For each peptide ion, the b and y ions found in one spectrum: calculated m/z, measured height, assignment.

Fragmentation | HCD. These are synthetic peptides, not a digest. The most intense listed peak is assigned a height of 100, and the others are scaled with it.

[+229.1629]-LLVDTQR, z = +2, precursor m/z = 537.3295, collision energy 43
175.119	100	y1
303.178	7	y2
343.254	99	b1
404.225	70	y3
456.338	77	b2
519.252	5	y4
555.407	16	b3
618.321	4	y5
670.434	38	b4
731.405	10	y6
771.481	4	b5

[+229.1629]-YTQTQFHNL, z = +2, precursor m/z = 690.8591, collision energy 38
246.145	5	y2
383.204	26	y3
393.234	14	b1
494.281	13	b2
530.272	4	y4
568.290	15	b7^2
622.340	34	b3
625.312	15	b8^2
723.387	33	b4
851.446	100	b5
998.514	62	b6

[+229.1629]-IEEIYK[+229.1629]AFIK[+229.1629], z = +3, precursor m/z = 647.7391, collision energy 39
343.254	58	b1
376.276	100	y1
472.297	36	b2
489.360	41	y2
532.865	21	y5^2
601.339	45	b3
614.397	35	y6^2
617.876	62	b6^2
636.428	51	y3
653.395	43	b7^2
670.939	39	y7^2
707.465	50	y4
714.424	30	b4
726.929	48	b8^2
735.460	27	y8^2
783.471	28	b9^2
799.982	64	y9^2
877.487	18	b5
1227.786	4	y6

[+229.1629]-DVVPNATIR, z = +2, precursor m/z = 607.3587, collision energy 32
175.119	41	y1
288.203	5	y2
345.197	37	b1
389.251	2	y3
444.266	38	b2
460.288	3	y4
543.334	100	b3
574.331	3	y5
671.383	55	y6
754.430	21	b5
770.452	28	y7
825.467	25	b6
869.520	60	y8
926.514	28	b7
1039.599	14	b8

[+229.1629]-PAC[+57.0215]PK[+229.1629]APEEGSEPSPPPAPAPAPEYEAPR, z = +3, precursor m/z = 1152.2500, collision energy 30
175.119	2	y1
272.172	5	y2
343.209	9	y3
398.260	5	b2
506.804	3	b5^2
515.254	3	y9^2
542.323	8	b6^2
558.291	8	b3
599.299	5	y11^2
635.315	6	y5
655.371	8	b8^2
683.344	5	y13^2
719.892	10	b9^2
731.870	29	y14^2
748.403	3	b10^2
780.396	100	y15^2
791.919	8	b11^2
823.912	1	y16^2
856.440	57	b12^2
861.410	9	y7
872.439	7	y17^2
904.966	8	b13^2
932.447	1	y8
948.482	42	b14^2
997.009	5	b15^2
1012.601	4	b5
1029.500	19	y9
1045.535	6	b16^2
1083.639	11	b6
1100.537	3	y10
1129.580	9	b18^2
1197.590	38	y11
1213.625	4	b20^2
1268.627	5	y12
1309.734	2	b8
1365.680	20	y13
1438.776	2	b9
1462.733	20	y14
1495.798	1	b10
1559.785	13	y15
1582.830	2	b11
1711.873	9	b12
1743.870	6	y17
1895.957	8	b14